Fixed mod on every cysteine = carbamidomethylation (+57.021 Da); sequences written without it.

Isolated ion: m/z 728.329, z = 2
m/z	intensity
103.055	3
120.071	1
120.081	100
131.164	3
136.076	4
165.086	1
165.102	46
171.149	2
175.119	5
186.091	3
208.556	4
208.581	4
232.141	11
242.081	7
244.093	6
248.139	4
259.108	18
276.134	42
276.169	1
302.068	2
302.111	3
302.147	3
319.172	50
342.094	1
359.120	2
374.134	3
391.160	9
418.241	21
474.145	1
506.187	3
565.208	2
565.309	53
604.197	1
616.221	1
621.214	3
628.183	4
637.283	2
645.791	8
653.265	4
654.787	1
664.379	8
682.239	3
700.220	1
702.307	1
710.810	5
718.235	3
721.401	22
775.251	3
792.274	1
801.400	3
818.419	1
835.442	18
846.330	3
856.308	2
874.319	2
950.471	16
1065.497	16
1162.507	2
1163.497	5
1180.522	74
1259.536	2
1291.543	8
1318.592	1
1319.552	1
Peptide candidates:
1) FQDDDNGVFVSGR (confidence 0.99)
Mods: none
Elemental formula: C62H90N18O23
Calculated monoisotopic mass: 1454.6426 Da
Bond coverage: 11 of 12
Measured neutral mass: 1454.643 Da
Order not shown by the fragments: F1-Q2
Fragment assignments:
m/z 175.119: y1
m/z 232.141: y2
m/z 319.172: y3
m/z 418.241: y4
m/z 565.309: y5
m/z 664.379: y6
m/z 721.401: y7
m/z 835.442: y8
m/z 950.471: y9
m/z 1065.497: y10
m/z 1180.522: y11
m/z 276.134: b2
m/z 391.160: b3
m/z 506.187: b4
m/z 621.214: b5
m/z 792.274: b7
m/z 302.147: y3-NH3
m/z 818.419: y8-NH3
m/z 1162.507: y11-H2O
m/z 1163.497: y11-NH3
m/z 645.791: y12-H2O++
m/z 259.108: b2-NH3
m/z 374.134: b3-NH3
m/z 718.235: b6-NH3
m/z 775.251: b7-NH3
m/z 874.319: b8-NH3
m/z 248.139: a2
m/z 244.093: int. QD
m/z 359.120: int. QDD
m/z 474.145: int. QDDD
m/z 120.081: Imm-F

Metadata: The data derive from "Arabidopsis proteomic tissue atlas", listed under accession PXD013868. This sample is of Arabidopsis thaliana origin. Recorded for this sample: strain: Columbia-0; genotype: wild type. Digestion: trypsin. The spectra come from Q Exactive HF, and fragmentation was by HCD.